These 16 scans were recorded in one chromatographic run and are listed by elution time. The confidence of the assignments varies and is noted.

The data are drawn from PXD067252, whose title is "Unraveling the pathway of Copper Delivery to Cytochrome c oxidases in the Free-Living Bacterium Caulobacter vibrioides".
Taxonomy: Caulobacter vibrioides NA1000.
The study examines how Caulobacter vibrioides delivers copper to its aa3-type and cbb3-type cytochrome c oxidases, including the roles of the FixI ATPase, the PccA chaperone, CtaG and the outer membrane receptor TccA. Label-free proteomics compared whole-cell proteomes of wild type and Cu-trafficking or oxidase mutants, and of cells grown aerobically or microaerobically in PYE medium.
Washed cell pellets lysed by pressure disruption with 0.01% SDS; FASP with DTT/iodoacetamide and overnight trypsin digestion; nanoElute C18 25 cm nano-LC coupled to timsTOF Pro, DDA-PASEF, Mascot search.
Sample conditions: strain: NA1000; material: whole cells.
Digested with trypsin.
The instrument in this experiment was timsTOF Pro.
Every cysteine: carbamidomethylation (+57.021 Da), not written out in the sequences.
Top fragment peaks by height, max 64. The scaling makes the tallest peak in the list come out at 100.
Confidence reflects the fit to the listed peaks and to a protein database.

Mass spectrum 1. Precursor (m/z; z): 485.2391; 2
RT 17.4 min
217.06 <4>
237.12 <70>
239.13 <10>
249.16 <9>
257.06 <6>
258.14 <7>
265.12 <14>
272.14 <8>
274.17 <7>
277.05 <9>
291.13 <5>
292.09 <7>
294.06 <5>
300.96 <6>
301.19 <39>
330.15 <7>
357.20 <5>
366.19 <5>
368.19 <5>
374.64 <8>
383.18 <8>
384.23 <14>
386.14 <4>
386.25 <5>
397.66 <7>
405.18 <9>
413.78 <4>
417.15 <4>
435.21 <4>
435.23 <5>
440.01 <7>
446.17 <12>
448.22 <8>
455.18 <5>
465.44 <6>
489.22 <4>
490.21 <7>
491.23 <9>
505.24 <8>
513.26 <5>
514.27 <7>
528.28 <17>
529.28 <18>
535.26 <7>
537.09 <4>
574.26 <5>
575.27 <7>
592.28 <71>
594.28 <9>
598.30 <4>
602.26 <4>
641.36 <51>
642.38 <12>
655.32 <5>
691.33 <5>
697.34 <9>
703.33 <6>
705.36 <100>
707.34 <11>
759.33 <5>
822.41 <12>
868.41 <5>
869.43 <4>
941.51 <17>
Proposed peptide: TYIGSM(+15.99)PGK (prob. 0.99)
Calculated mass: 968.4637 Da | Error: -0.1 ppm | Observed mass: 968.464 Da | Order not shown by the fragments: P7-K9
Peaks accounted for: 301.19 [y3], 448.22 [y4], 535.26 [y5], 592.28 [y6], 705.36 [y7], 868.41 [y8], 265.12 [b2], 384.23 [y4-CH4SO], 574.26 [y6-H2O], 641.36 [y7-CH4SO], 237.12 [a2], 405.18 [int IGSM(+15.99)]

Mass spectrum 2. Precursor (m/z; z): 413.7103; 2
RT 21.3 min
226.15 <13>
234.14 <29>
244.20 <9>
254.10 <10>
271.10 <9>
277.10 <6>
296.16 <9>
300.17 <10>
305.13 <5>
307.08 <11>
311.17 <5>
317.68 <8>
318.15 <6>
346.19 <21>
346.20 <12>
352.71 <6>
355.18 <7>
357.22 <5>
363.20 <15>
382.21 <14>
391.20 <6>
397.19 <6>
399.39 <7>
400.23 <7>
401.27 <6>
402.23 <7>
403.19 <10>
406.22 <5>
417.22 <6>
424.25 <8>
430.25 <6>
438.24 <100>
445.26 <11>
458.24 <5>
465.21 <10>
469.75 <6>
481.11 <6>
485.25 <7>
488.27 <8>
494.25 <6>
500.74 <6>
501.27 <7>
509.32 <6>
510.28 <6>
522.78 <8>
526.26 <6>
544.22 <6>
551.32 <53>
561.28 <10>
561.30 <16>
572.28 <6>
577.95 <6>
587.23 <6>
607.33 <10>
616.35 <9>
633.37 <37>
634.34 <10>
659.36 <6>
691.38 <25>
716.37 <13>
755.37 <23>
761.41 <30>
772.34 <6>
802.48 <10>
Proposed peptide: AGM(+15.99)IGFSK (prob. 0.99)
Calculated mass: 825.4055 Da | Error: +0.7 ppm | Observed mass: 825.406 Da | Order not shown by the fragments: G2-M3, G5-F6, S7-K8
Peaks accounted for: 234.14 [y2], 438.24 [y4], 551.32 [y5], 755.37 [y7], 363.20 [y3-H2O], 691.38 [y7-CH4SO], 382.21 [b5-CH4SO], 318.15 [int GM(+15.99)I], 465.21 [int M(+15.99)IGF]

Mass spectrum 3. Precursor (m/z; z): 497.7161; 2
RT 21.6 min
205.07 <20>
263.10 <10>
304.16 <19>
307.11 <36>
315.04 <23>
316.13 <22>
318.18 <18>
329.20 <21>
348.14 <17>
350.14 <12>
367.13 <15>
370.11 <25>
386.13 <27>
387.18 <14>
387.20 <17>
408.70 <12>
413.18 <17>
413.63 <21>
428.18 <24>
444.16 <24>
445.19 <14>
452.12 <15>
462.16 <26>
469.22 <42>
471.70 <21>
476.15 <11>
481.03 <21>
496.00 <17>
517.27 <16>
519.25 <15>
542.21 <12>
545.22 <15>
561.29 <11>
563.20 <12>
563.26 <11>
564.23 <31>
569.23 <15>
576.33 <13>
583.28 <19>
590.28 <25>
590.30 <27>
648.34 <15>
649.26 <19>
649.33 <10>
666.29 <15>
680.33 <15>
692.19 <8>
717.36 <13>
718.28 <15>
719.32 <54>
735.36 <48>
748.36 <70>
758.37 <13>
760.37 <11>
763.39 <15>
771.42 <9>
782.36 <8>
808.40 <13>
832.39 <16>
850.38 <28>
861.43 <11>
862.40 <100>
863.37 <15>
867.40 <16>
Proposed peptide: MDSAAWGEK (prob. 0.90)
Calculated mass: 993.4226 Da | Error: -5.0 ppm | Observed mass: 993.418 Da | Order not shown by the fragments: M1-D2, S3-A4, W6-K9
Peaks accounted for: 519.25 [y4], 590.30 [y5], 748.36 [y7]

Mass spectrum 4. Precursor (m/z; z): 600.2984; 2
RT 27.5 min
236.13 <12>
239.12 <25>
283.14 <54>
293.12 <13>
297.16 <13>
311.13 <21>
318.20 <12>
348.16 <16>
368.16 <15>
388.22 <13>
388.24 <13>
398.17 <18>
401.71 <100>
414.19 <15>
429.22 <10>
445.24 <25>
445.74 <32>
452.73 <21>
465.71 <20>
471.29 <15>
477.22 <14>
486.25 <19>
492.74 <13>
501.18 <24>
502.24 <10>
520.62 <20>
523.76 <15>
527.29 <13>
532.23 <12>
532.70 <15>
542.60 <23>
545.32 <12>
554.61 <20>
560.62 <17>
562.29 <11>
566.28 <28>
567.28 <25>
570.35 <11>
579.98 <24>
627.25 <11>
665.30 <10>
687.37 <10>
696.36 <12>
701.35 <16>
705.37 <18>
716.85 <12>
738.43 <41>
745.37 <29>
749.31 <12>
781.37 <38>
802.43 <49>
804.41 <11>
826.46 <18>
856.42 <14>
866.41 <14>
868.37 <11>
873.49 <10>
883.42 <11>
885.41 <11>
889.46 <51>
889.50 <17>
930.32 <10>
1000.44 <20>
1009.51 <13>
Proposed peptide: FYSPAVM(+15.99)AAAR (prob. 0.90)
Calculated mass: 1198.5805 Da | Error: +1.5 ppm | Observed mass: 1198.582 Da | Order not shown by the fragments: F1-Y2, A5-M7, A8-R11
Peaks accounted for: 388.24 [y4], 705.37 [y7], 802.43 [y8], 401.71 [y8^2+], 889.46 [y9], 445.24 [y9^2+], 311.13 [b2], 398.17 [b3], 738.43 [y8-CH4SO], 477.22 [b4-H2O], 283.14 [a2], 348.16 [int YSP]

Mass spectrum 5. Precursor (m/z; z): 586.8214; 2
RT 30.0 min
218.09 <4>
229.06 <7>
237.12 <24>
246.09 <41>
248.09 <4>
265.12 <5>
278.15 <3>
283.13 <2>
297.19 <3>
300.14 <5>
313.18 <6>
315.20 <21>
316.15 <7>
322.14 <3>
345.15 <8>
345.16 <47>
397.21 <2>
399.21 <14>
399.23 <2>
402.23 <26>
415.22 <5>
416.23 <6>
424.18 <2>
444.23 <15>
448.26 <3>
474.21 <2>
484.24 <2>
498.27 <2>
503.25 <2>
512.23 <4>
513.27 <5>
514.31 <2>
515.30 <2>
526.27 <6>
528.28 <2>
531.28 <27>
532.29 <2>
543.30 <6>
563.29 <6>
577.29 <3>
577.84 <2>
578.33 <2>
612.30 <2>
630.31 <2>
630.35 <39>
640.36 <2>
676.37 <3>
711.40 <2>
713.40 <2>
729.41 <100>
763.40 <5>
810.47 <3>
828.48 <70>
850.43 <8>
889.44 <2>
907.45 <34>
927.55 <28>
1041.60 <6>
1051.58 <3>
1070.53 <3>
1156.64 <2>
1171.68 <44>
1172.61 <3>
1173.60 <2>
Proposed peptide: MNVVVVESPAK (prob. 0.99)
Calculated mass: 1171.6271 Da | Error: +1.0 ppm | Observed mass: 1171.628 Da | Order not shown by the fragments: P9-K11
Peaks accounted for: 315.20 [y3], 402.23 [y4], 531.28 [y5], 630.35 [y6], 729.41 [y7], 828.48 [y8], 927.55 [y9], 1041.60 [y10], 246.09 [b2], 345.16 [b3], 444.23 [b4], 543.30 [b5], 513.27 [y5-H2O], 711.40 [y7-H2O], 810.47 [y8-H2O], 229.06 [b2-NH3], 526.27 [b5-NH3], 218.09 [a2], 416.23 [a4], 515.30 [a5], 313.18 [int NVV], 316.15 [int VES], 415.22 [int VVES]
Likely co-fragmented peptide: TYGSSIDAVMK/2 at m/z 586.29, with 265.12 [b2], 278.15 [y2], 322.14 [b3], 448.26 [y4], 563.29 [y5], 676.37 [y6], 763.40 [y7], 850.43 [y8], 907.45 [y9], 1070.53 [y10]

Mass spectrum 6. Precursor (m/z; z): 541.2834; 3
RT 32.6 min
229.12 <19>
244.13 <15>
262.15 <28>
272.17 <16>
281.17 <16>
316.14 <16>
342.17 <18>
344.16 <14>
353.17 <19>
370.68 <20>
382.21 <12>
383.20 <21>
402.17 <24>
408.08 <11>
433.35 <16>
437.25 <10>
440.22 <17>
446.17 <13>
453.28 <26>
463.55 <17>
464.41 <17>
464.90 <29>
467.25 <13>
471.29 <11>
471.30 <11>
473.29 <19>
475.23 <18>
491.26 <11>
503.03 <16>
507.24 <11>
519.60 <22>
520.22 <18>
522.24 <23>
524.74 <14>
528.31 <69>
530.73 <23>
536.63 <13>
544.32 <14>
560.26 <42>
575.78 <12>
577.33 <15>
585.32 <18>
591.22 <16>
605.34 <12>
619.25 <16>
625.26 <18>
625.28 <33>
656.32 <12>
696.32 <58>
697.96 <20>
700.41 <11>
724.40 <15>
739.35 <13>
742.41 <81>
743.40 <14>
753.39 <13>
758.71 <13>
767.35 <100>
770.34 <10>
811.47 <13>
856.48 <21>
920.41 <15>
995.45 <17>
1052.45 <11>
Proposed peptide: IHDVCAAIDVGPINK (prob. 0.99)
Calculated mass: 1620.8294 Da | Error: -0.6 ppm | Observed mass: 1620.828 Da | Order not shown by the fragments: I1-C5, P12-K15
Peaks accounted for: 471.29 [y4], 528.31 [y5], 742.41 [y7], 625.28 [b5], 696.32 [b6], 767.35 [b7], 995.45 [b9], 244.13 [y2-NH3], 724.40 [y7-H2O], 739.35 [a7], 382.21 [int GPIN], 446.17 [int DVCA]

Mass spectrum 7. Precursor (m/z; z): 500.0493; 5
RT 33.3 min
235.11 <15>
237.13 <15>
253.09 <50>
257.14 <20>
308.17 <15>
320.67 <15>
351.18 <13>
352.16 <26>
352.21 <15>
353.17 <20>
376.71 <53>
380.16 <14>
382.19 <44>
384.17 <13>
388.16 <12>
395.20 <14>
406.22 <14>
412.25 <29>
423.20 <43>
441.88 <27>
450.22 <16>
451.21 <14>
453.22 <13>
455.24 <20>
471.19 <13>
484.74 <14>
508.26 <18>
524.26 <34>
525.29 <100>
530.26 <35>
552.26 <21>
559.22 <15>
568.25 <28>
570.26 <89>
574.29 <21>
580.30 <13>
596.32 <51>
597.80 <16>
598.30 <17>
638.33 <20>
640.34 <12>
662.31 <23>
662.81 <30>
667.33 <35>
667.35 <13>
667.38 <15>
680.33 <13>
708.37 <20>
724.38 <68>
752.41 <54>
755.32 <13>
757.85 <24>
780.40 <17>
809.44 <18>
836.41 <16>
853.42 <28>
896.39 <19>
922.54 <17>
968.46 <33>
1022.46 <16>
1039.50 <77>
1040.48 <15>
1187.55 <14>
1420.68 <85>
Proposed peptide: FAVHDPLPAQPHFADEGAANHVR (prob. 0.99)
Calculated mass: 2495.2094 Da | Error: +0.3 ppm | Observed mass: 2495.210 Da | Order not shown by the fragments: F1-H4, P8-Q10, H12-F13, N20-R23
Peaks accounted for: 525.29 [y4], 596.32 [y5], 667.38 [y6], 724.38 [y7], 853.42 [y8], 968.46 [y9], 484.74 [y9^2+], 1039.50 [y10], 662.31 [y12^2+], 441.88 [y12^3+], 1420.68 [y13], 455.24 [b4], 570.26 [b5], 667.33 [b6], 780.40 [b7], 508.26 [y4-NH3], 836.41 [y8-NH3], 1022.46 [y10-NH3], 552.26 [b5-H2O], 530.26 [b10-NH3^2+], 752.41 [a7], 237.13 [int VH], 308.17 [int AVH], 382.19 [int PHF], 423.20 [int AVHD], 568.25 [int PHFAD], 662.81 [y12^2+ iso1]

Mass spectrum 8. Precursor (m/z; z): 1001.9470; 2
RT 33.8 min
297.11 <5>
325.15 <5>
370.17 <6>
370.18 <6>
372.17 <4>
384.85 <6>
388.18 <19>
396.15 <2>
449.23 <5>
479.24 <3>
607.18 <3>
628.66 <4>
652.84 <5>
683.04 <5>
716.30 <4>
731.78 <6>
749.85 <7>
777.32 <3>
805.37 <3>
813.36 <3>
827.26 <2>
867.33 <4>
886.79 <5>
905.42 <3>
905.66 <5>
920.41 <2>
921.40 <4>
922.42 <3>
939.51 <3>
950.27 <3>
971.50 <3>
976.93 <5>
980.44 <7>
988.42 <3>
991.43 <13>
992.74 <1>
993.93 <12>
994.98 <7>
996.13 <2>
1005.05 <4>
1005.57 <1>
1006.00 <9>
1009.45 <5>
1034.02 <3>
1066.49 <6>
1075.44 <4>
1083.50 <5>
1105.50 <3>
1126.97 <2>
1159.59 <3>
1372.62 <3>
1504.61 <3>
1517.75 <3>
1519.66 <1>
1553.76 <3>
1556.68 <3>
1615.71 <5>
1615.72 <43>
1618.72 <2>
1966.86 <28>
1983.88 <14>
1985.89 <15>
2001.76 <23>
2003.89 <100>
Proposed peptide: QTGTPPTEAEADGNWSWR (prob. 0.60) / none of these (prob. 0.40)
Observed mass: 2001.879 Da
Peaks accounted for: 805.37 [y6], 920.41 [y7], 991.43 [y8], 1615.71 [y14], 388.18 [b4], 1083.50 [b11], 370.17 [b4-H2O], 1066.49 [b11-NH3]

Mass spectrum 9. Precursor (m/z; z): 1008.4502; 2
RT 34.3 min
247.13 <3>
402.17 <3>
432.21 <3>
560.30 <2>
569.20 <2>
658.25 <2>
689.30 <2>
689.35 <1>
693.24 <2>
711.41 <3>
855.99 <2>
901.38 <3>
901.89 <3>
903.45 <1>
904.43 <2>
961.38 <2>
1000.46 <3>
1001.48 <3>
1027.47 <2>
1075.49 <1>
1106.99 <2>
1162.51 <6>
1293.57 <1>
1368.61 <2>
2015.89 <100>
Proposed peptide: TLAGCFGFSGDDVEKPCR (prob. 0.90)
Calculated mass: 2014.8877 Da | Error: -0.9 ppm | Observed mass: 2014.886 Da | Order not shown by the fragments: T1-L2, A3-F8, G10-D11, D12-V13, P16-R18
Peaks accounted for: 432.21 [y3], 560.30 [y4], 689.35 [y5], 903.45 [y7], 1075.49 [y9], 1162.51 [y10], 901.38 [y16^2+], 1000.46 [y8-H2O], 689.30 [b7-H2O]

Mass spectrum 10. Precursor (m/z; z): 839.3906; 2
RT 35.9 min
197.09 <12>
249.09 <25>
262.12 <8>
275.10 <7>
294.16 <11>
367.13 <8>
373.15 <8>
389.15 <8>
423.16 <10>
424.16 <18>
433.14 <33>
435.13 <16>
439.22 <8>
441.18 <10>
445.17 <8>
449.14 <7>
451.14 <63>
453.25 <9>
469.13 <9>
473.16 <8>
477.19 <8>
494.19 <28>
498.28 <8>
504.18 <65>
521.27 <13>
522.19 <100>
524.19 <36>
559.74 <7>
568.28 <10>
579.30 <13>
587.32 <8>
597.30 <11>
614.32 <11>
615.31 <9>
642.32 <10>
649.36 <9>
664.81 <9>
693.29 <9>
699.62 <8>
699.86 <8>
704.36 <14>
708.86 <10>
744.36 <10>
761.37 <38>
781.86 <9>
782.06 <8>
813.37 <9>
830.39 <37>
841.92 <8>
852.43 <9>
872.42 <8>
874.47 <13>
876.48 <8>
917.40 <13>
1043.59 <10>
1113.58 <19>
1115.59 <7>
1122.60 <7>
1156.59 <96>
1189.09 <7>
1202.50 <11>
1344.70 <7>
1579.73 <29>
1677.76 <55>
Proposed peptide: TM(+15.99)DSAPGQLGPMFGPR (prob. 0.90)
Calculated mass: 1676.7651 Da | Error: +0.9 ppm | Observed mass: 1676.767 Da | Order not shown by the fragments: T1-M2, D3-S4, P6-Q8, P11-M12, F13-R16
Peaks accounted for: 704.36 [y6], 761.37 [y7], 874.47 [y8], 1156.59 [y11], 614.32 [y12^2+], 249.09 [b2], 451.14 [b4], 522.19 [b5], 917.40 [b9], 1202.50 [b12], 744.36 [y7-NH3], 433.14 [b4-H2O], 504.18 [b5-H2O], 494.19 [a5], 830.39 [parent-H2O^2+]

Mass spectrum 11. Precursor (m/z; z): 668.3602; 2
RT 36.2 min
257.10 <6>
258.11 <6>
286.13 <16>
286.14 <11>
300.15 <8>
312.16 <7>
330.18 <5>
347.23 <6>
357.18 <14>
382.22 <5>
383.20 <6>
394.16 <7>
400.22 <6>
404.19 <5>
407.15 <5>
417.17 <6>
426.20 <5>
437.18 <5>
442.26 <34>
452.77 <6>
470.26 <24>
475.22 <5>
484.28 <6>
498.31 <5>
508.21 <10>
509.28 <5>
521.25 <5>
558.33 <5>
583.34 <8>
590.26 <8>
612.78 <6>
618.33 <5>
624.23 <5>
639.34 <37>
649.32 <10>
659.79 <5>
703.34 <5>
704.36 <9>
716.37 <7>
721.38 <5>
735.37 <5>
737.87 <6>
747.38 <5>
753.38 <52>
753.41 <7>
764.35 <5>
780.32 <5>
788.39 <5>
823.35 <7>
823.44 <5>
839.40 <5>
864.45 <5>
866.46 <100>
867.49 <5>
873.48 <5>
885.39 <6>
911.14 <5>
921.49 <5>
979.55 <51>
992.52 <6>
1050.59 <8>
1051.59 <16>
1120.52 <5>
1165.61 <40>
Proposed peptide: AVDALLNYETVK (prob. 0.99)
Calculated mass: 1334.7082 Da | Error: -1.7 ppm | Observed mass: 1334.706 Da | Order not shown by the fragments: A1-V2, Y8-E9, T10-K12
Peaks accounted for: 347.23 [y3], 639.34 [y5], 753.38 [y6], 866.46 [y7], 979.55 [y8], 1050.59 [y9], 1165.61 [y10], 286.14 [b3], 357.18 [b4], 470.26 [b5], 583.34 [b6], 735.37 [y6-H2O], 442.26 [a5], 407.15 [int NYE]

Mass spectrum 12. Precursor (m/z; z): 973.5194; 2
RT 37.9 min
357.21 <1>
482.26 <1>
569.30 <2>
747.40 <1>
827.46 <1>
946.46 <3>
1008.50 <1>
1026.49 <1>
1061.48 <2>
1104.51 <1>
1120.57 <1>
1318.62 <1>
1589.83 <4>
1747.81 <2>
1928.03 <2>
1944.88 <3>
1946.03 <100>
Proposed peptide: VKEPVSSVLEMTEIQTR (prob. 0.60) / none of these (prob. 0.40)
Observed mass: 1945.024 Da
Peaks accounted for: 747.40 [y6], 1120.57 [y9], 1589.83 [y14], 357.21 [b3], 1946.03 [parent]

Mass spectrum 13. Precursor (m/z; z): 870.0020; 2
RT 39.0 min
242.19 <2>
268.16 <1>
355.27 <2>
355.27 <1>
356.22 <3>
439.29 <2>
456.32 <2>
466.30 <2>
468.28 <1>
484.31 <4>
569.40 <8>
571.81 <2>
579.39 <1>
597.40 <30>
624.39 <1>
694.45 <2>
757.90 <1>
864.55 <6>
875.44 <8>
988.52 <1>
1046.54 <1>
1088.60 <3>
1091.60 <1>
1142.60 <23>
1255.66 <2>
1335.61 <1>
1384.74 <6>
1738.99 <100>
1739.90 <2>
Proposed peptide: KILEIPGLPVSGTCVR (prob. 0.90)
Calculated mass: 1737.9811 Da | Error: +4.8 ppm | Observed mass: 1737.989 Da | Order not shown by the fragments: K1-I2, P9-R16
Peaks accounted for: 875.44 [y8], 988.52 [y9], 1142.60 [y11], 571.81 [y11^2+], 1255.66 [y12], 1384.74 [y13], 242.19 [b2], 355.27 [b3], 484.31 [b4], 597.40 [b5], 694.45 [b6], 864.55 [b8], 466.30 [b4-H2O], 579.39 [b5-H2O], 456.32 [a4], 1738.99 [parent], 268.16 [int IPG], 356.22 [int ILE]

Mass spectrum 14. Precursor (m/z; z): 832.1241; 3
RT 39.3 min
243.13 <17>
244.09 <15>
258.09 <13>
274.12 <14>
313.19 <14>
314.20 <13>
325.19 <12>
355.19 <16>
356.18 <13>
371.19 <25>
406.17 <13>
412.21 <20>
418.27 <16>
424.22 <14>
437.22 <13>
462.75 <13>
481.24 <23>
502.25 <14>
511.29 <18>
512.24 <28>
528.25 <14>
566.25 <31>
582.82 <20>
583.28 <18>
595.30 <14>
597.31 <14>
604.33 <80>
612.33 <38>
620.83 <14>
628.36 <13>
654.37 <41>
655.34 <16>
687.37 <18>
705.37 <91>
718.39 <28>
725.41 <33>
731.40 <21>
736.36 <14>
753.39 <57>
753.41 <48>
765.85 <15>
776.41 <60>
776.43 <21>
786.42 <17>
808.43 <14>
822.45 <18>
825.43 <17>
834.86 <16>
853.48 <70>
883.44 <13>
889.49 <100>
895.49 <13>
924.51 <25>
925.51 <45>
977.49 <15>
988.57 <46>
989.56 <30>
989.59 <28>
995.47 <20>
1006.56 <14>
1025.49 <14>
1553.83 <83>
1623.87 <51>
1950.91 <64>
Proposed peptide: LEQLQAAVAPAATNGAVLATGETLGK (prob. 0.90)
Calculated mass: 2493.3439 Da | Error: +2.6 ppm | Observed mass: 2493.350 Da | Order not shown by the fragments: L1-E2, Q3-Q5, A6-V8, P10-A16, G21-E22, T23-K26
Peaks accounted for: 418.27 [y4], 604.33 [y6], 705.37 [y7], 776.41 [y8], 889.49 [y9], 988.57 [y10], 243.13 [b2], 612.33 [b5], 853.48 [b8], 924.51 [b9], 687.37 [y7-H2O], 1553.83 [y17-NH3], 1623.87 [y18-H2O], 595.30 [b5-NH3], 313.19 [int LQA], 512.24 [int PAATNG]

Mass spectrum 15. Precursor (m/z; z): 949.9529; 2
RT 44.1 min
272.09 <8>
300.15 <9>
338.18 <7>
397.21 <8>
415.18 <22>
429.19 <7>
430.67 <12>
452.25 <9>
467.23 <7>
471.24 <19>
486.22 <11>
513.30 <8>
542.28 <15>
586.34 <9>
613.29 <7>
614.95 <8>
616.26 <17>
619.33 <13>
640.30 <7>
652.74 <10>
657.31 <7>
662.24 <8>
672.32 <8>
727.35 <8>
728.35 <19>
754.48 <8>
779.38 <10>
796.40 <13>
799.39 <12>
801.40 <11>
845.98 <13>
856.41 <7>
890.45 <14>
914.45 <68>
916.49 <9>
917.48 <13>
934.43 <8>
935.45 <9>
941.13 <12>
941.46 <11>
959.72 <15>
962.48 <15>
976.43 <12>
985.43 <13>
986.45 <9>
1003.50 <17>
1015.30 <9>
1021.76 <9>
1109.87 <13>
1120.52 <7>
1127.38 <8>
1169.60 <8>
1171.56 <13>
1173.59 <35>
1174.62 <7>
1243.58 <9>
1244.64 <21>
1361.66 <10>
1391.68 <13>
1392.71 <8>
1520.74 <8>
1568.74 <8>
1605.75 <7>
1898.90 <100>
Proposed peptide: LEADLDAAGEPGFSFFGR (prob. 0.90)
Calculated mass: 1897.8846 Da | Error: +3.5 ppm | Observed mass: 1897.891 Da | Order not shown by the fragments: L1-L5, P11-R18
Peaks accounted for: 914.45 [y8], 1171.56 [y11], 542.28 [b5], 657.31 [b6], 728.35 [b7], 799.39 [b8], 856.41 [b9], 985.43 [b10], 613.29 [y12-NH3^2+], 727.35 [y14-NH3^2+], 1898.90 [parent]

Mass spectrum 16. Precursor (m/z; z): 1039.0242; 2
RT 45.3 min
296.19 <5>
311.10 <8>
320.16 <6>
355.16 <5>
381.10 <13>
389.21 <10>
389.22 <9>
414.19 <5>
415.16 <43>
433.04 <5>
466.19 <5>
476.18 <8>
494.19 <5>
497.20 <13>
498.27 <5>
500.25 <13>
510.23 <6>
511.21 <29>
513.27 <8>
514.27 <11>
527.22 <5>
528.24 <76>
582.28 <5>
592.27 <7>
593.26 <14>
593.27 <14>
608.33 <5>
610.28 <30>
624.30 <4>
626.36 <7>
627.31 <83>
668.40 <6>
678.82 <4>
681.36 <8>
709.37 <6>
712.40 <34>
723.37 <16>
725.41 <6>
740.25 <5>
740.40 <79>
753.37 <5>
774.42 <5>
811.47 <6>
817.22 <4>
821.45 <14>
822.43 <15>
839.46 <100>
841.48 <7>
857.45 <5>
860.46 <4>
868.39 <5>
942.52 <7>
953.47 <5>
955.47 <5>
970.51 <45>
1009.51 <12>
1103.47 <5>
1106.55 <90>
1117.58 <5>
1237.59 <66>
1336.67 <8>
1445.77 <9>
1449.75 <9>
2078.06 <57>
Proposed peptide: NGDQIVLVMPSDVTFAVDR picked at isotope +1 (prob. 0.90)
Calculated mass: 2075.0357 Da | Observed mass: 2076.034 Da (M+1 peak) | Order not shown by the fragments: N1-Q4, S11-A16, V17-R19
Peaks accounted for: 389.21 [y3], 1009.51 [y9], 1106.55 [y10], 1237.59 [y11], 1336.67 [y12], 1449.75 [y13], 415.16 [b4], 528.24 [b5], 627.31 [b6], 740.40 [b7], 839.46 [b8], 970.51 [b9], 510.23 [b5-H2O], 511.21 [b5-NH3], 610.28 [b6-NH3], 723.37 [b7-NH3], 821.45 [b8-H2O], 822.43 [b8-NH3], 953.47 [b9-NH3], 500.25 [a5], 712.40 [a7], 811.47 [a8], 320.16 [int TFA]